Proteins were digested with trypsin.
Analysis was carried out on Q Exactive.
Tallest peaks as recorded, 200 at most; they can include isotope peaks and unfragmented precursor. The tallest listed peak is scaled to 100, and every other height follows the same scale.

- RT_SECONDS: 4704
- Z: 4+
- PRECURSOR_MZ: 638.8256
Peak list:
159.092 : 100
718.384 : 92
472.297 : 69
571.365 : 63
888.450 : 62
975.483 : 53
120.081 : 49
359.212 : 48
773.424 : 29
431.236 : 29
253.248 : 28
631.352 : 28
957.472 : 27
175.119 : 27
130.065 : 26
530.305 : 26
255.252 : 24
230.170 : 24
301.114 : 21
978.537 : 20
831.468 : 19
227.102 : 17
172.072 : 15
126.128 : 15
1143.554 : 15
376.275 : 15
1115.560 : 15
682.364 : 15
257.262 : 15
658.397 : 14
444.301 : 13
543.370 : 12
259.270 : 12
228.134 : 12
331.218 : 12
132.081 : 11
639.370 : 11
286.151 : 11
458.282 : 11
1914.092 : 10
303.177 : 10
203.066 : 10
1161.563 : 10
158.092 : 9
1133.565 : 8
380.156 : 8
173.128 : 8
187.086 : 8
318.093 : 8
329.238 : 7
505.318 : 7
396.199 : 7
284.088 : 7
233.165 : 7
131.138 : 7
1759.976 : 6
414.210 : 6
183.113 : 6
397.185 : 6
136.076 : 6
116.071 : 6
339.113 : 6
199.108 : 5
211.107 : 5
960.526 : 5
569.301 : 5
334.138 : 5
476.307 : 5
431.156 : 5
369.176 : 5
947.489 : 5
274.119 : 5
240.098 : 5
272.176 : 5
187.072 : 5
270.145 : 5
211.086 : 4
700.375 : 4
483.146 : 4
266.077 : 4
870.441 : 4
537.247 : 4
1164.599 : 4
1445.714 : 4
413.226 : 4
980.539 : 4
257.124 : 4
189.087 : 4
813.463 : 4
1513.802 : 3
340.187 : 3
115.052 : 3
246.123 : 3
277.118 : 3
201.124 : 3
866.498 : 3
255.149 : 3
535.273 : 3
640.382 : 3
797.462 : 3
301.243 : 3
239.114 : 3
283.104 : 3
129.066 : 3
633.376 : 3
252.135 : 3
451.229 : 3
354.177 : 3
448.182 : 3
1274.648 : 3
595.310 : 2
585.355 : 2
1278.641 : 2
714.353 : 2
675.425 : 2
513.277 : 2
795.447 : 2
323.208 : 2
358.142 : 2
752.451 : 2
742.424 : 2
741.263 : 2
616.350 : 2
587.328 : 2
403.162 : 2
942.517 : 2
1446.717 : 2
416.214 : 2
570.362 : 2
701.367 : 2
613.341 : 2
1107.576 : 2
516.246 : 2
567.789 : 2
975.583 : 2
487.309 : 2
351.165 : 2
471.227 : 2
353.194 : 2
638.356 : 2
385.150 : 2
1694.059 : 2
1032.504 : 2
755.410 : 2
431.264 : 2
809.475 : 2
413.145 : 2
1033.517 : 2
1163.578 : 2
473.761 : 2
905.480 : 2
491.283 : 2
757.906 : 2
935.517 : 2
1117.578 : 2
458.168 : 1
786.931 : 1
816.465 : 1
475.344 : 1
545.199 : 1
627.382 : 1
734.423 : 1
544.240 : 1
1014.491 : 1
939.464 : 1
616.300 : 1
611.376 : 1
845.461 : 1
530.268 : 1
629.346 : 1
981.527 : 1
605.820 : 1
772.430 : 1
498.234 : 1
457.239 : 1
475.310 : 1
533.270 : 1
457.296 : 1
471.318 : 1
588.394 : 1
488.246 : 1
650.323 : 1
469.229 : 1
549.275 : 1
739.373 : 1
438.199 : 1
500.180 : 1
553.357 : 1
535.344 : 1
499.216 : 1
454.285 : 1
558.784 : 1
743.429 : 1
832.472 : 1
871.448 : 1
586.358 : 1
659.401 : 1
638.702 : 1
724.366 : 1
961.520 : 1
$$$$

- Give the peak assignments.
  159.092 = Imm-W; 718.384 = y6; 472.297 = b2; 571.365 = b3; 888.450 = b6; 975.483 = b7; 120.081 = Imm-F; 359.212 = b1; 773.424 = b5; 431.236 = y3; 631.352 = y5; 957.472 = b7-H2O; 175.119 = y1; 530.305 = y4; 230.170 = tag ion; 301.114 = internal-NGE; 978.537 = y8; 831.468 = y7; 172.072 = internal-NG; 126.128 = reporter ion; 1143.554 = b8-H2O; 658.397 = b4; 444.301 = a2; 543.370 = a3; 228.134 = internal-LN; 331.218 = a1; 286.151 = y2-NH3; 303.177 = y2; 203.066 = internal-SD; 1161.563 = b8; 158.092 = y1-NH3; 1133.565 = a8; 173.128 = internal-IS-CO; 318.093 = internal-SDD; 131.138 = reporter ion; 414.210 = y3-NH3; 183.113 = internal-IS-H2O; 960.526 = y8-H2O; 334.138 = internal-GEF; 947.489 = a7; 274.119 = internal-SW; 187.072 = internal-GE; 700.375 = y6-H2O; 870.441 = b6-H2O; 1164.599 = y10; 1445.714 = b11; 413.226 = y3-H2O; 257.124 = internal-QQ; 189.087 = internal-ST; 813.463 = y7-H2O; 246.123 = internal-SW-CO; 277.118 = internal-EF; 201.124 = internal-IS; 283.104 = internal-NGE-H2O; 448.182 = internal-NGEF; 1274.648 = b9; 1278.641 = y11; 513.277 = y4-NH3; 1446.717 = b11 isotope; 416.214 = internal-STVQ; 613.341 = y5-H2O; 1107.576 = y9; 755.410 = b5-H2O; 457.239 = internal-TVQQ; 549.275 = y19(4+); 553.357 = b3-H2O; 454.285 = b2-H2O; 832.472 = y7 isotope; 871.448 = b6-H2O isotope; 659.401 = b4 isotope

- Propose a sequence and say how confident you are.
  [TMT6plex]-ELVSDDSWLNGEFISTVQQR - confident